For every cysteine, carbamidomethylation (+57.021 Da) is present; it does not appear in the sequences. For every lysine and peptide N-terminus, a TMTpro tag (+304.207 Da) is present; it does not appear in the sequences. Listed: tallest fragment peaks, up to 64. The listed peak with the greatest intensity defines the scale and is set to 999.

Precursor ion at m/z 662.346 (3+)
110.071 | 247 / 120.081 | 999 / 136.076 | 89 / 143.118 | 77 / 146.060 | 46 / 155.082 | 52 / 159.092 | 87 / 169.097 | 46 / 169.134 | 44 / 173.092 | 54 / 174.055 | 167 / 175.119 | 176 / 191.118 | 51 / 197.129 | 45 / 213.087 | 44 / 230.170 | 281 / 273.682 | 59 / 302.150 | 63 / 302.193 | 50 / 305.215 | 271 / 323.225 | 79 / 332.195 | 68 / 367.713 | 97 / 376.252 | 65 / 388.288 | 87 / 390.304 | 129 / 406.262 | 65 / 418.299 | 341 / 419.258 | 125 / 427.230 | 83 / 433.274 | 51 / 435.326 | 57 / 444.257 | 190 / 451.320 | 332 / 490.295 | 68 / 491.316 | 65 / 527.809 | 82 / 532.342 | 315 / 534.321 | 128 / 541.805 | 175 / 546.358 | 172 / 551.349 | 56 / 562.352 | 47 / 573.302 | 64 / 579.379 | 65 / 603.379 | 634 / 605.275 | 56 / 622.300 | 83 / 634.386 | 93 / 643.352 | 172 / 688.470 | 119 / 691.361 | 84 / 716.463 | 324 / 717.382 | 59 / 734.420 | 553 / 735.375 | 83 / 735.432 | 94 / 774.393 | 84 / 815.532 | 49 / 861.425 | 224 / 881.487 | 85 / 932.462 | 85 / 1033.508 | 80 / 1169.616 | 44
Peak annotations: y(1) at 175.119, y(4) at 444.257, y(6) at 643.352, y(7) at 774.393, y(8) at 861.425, y(9) at 932.462, y(10) at 1033.508, b(1) at 419.258, b(2) at 532.342, b(4) at 734.420, b(5) at 881.487, y(4)-NH3 at 427.230, immonium F at 120.081, whole tag at 305.215
Ranking:
#1 NLMAFATASMAQPATR 0.95
Modified residues: only the fixed ones
Calculated mass: 1984.0195 Da
Explained intensity: 38%
Bond coverage: 11 of 15
Observed mass: 1984.016 Da
Order not fixed by the main ion series: M3-A4, A11-Q12, P13-T15

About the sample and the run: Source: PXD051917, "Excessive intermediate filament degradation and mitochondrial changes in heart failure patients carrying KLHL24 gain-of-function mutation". The sample analysed here came from Homo sapiens. For digestion, trypsin was used. Mass spectrometer Orbitrap Exploris 480, fragmentation HCD.